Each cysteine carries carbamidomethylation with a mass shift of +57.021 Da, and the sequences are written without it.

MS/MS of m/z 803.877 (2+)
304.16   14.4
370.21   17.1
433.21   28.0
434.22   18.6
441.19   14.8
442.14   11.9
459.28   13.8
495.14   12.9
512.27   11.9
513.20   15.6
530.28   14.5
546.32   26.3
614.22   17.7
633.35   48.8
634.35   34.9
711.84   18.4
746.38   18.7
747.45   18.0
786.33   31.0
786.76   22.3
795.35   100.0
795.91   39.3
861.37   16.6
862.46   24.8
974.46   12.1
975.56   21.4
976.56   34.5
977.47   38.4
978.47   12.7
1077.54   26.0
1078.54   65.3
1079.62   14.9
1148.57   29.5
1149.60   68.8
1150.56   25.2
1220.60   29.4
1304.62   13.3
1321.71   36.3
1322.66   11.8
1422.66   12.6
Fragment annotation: 304.16 y2, 433.21 y3, 546.32 y4, 633.35 y5, 976.56 y8, 1077.54 y9, 1148.57 y10, 711.84 y13++, 459.28 b5, 530.28 b6, 974.46 b10, 370.21 b4-H2O, 441.19 b5-H2O, 512.27 b6-H2O, 513.20 b6-NH3, 614.22 b7-NH3, 746.38 b8 or y6, 861.37 b9 or y7, 795.35 p-H2O++
Call: NATTAATDDLSLEER, 99%
Mods: none; Elemental formula: C64H107N19O29; Monoisotopic mass: 1605.7482 Da; Bonds covered: 8 of 14; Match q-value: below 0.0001; From protein: 14-3-3 domain-containing protein (AB1Y20_016960, A0AB34IBP5); Location: 32-46; Taxon: Prymnesium parvum; Observed mass: 1605.739 Da; Stretches of unproven order: N1-A2, T3-A5, D8-L10, E14-R15

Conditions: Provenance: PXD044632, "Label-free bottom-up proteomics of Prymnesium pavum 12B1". This sample is of Prymnesium parvum origin. Sample conditions: strain: 12B1; material: lyophilized cell pellet; extract: tryptic peptides (urea/SDS lysate). enzyme=trypsin. Recorded with CID fragmentation (instrument: Orbitrap Fusion). Low-resolution MS/MS; allow 0.5 m/z on fragment masses.